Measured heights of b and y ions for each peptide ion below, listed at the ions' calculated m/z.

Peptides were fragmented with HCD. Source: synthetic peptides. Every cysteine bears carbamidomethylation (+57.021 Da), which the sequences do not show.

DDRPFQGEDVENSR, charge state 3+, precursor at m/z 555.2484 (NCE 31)
- 175.12 [30] <y1>
- 231.06 [4] <b2>
- 262.15 [10] <y2>
- 302.66 [13] <y5(2+)>
- 316.15 [7] <b5(2+)>
- 360.17 [6] <y6(2+)>
- 376.19 [36] <y3>
- 380.17 [11] <b6(2+)>
- 387.16 [21] <b3>
- 408.69 [6] <b7(2+)>
- 473.21 [3] <b8(2+)>
- 484.22 [8] <b4>
- 505.24 [100] <y4>
- 530.72 [1] <b9(2+)>
- 604.30 [39] <y5>
- 631.28 [32] <b5>
- 639.29 [9] <y11(2+)>
- 701.80 [2] <b12(2+)>
- 719.33 [81] <y6>
- 759.34 [21] <b6>
- 816.36 [23] <b7>
- 905.40 [37] <y8>
- 945.41 [11] <b8>
- 1033.45 [1] <y9>
- 1060.43 [29] <b9>
- 1159.50 [1] <b10>
- 1180.52 [1] <y10>

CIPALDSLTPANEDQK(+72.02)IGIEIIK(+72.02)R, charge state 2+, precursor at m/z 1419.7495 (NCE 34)
- 175.12 [22] <y1>
- 375.24 [23] <y2>
- 488.32 [22] <y3>
- 601.40 [20] <y4>
- 730.45 [43] <y5>
- 843.53 [6] <y6>
- 900.55 [100] <y7>
- 934.51 [6] <y15(2+)>
- 1013.64 [38] <y8>
- 1213.75 [17] <y9>
- 1341.81 [22] <y10>
- 1456.84 [14] <y11>
- 1585.88 [8] <y12>
- 1699.92 [8] <y13>
- 1868.01 [65] <y15>
- 1969.06 [13] <y16>

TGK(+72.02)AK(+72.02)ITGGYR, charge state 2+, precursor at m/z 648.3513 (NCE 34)
- 159.08 [11] <b2>
- 175.12 [44] <y1>
- 359.19 [48] <b3>
- 430.23 [10] <b4>
- 452.23 [18] <y4>
- 553.27 [56] <y5>
- 630.35 [11] <b5>
- 666.36 [50] <y6>
- 866.47 [51] <y7>
- 937.51 [100] <y8>

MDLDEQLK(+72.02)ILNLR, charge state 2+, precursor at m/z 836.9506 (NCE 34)
- 175.12 [42] <y1>
- 247.07 [66] <b2>
- 288.20 [35] <y2>
- 360.16 [18] <b3>
- 402.25 [49] <y3>
- 475.19 [18] <b4>
- 515.33 [67] <y4>
- 604.23 [7] <b5>
- 628.41 [73] <y5>
- 732.29 [7] <b6>
- 828.53 [100] <y6>
- 845.37 [7] <b7>
- 941.61 [82] <y7>
- 1045.49 [3] <b8>
- 1069.67 [64] <y8>
- 1158.57 [2] <b9>
- 1198.72 [47] <y9>
- 1313.74 [53] <y10>
- 1426.83 [11] <y11>
- 1541.85 [7] <y12>

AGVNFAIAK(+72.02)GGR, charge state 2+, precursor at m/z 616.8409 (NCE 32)
- 129.07 [14] <b2>
- 175.12 [100] <y1>
- 228.13 [18] <b3>
- 232.14 [1] <y2>
- 289.16 [15] <y3>
- 342.18 [8] <b4>
- 489.28 [20] <y4>
- 501.27 [3] <b10(2+)>
- 560.28 [9] <b6>
- 560.32 [31] <y5>
- 673.40 [30] <y6>
- 744.44 [40] <y7>
- 891.50 [18] <y8>
- 944.52 [1] <b9>
- 1001.54 [1] <b10>
- 1005.55 [16] <y9>
- 1161.64 [2] <y11>

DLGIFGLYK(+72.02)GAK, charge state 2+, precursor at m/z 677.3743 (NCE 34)
- 147.11 [10] <y1>
- 218.15 [3] <y2>
- 229.12 [48] <b2>
- 275.17 [20] <y3>
- 286.14 [88] <b3>
- 399.22 [7] <b4>
- 475.29 [21] <y4>
- 478.27 [3] <y8(2+)>
- 638.35 [24] <y5>
- 716.40 [2] <b7>
- 751.43 [7] <y6>
- 808.46 [58] <y7>
- 955.52 [100] <y8>
- 1068.61 [6] <y9>
- 1125.63 [23] <y10>

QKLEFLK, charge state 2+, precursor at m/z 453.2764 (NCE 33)
- 147.11 [100] <y1>
- 257.16 [2] <b2>
- 260.20 [45] <y2>
- 370.24 [3] <b3>
- 389.25 [10] <y6(2+)>
- 407.27 [49] <y3>
- 536.31 [39] <y4>
- 649.39 [83] <y5>
- 759.44 [4] <b6>
- 777.49 [9] <y6>

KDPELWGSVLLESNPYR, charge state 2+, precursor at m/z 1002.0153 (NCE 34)
- 175.12 [31] <y1>
- 244.13 [30] <b2>
- 341.18 [3] <b3>
- 435.24 [14] <y3>
- 470.22 [8] <b4>
- 549.28 [4] <y4>
- 583.31 [13] <b5>
- 636.31 [24] <y5>
- 765.35 [12] <y6>
- 769.39 [12] <b6>
- 878.44 [24] <y7>
- 880.45 [11] <y15(2+)>
- 913.44 [5] <b8>
- 991.52 [37] <y8>
- 1090.59 [17] <y9>
- 1177.62 [28] <y10>
- 1234.64 [100] <y11>
- 1420.72 [93] <y12>
- 1533.81 [32] <y13>
- 1759.90 [15] <y15>

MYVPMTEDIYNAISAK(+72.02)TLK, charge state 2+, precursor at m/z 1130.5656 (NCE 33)
- 147.11 [28] <y1>
- 260.20 [14] <y2>
- 295.11 [100] <b2>
- 361.24 [22] <y3>
- 394.18 [14] <b3>
- 561.36 [27] <y4>
- 632.40 [17] <y5>
- 719.43 [67] <y6>
- 832.51 [35] <y7>
- 903.55 [32] <y8>
- 933.98 [13] <y16(2+)>
- 1017.59 [41] <y9>
- 1180.66 [56] <y10>
- 1293.74 [24] <y11>
- 1408.77 [24] <y12>
- 1537.81 [11] <y13>
- 1638.86 [22] <y14>
- 1866.95 [21] <y16>

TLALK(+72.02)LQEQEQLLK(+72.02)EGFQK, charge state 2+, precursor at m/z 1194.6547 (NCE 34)
- 147.11 [15] <y1>
- 215.14 [63] <b2>
- 275.17 [9] <y2>
- 286.18 [100] <b3>
- 399.26 [27] <b4>
- 422.24 [8] <y3>
- 479.26 [74] <y4>
- 599.38 [27] <b5>
- 608.30 [57] <y5>
- 712.46 [9] <b6>
- 808.42 [93] <y6>
- 840.52 [7] <b7>
- 921.50 [52] <y7>
- 969.56 [6] <b8>
- 1034.59 [20] <y8>
- 1162.65 [28] <y9>
- 1291.69 [22] <y10>
- 1419.75 [14] <y11>
- 1548.79 [34] <y12>
- 1676.85 [17] <y13>
- 1789.93 [21] <y14>